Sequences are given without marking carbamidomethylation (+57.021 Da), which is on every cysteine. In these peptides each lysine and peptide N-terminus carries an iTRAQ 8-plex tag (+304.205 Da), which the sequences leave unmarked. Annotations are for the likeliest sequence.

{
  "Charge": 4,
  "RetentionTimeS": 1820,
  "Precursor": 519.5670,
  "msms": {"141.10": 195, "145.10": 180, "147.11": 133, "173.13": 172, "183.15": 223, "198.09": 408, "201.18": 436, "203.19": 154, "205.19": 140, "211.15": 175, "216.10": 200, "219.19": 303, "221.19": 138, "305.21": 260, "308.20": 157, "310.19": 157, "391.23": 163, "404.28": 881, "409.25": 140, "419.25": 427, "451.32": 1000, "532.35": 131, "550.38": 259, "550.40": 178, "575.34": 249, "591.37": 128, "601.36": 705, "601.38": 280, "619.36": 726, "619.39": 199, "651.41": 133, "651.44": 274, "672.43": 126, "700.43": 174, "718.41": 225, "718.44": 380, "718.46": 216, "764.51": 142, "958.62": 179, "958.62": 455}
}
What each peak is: 451.32 is y1 +K | 550.40 is y2 +V | 651.44 is y3 +T | 764.51 is y4 +L | 958.62 is y6 +PP | 404.28 is b1 +V | 619.36 is b3 +NT | 718.44 is b4 +V | 601.36 is b3-H2O | 700.43 is b4-H2O | 591.37 is a3 | 183.15 is int PL-CO | 198.09 is int NT-H2O | 211.15 is int PL | 216.10 is int NT | 308.20 is int PPL | 409.25 is int PPLT | 305.21 is cleaved tag
Best candidate: VNTVLGSAAPPLTVK, probability 0.99
Theoretical neutral mass: 2074.2611 Da
Error: -10.7 ppm
Intensity explained: 59%
Backbone bonds with an ion: 8 of 14
Order not shown by the fragments: N2-T3, L5-A9

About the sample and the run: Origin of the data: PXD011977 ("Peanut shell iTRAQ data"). The analysed material came from Arachis hypogaea. Experimental condition: run type: fraction series; material: shell; extract: high-pH reversed-phase peptide fraction; itraq channels: mixed treatment conditions. Proteins were cut into peptides with trypsin. Instrument of acquisition: TripleTOF 5600.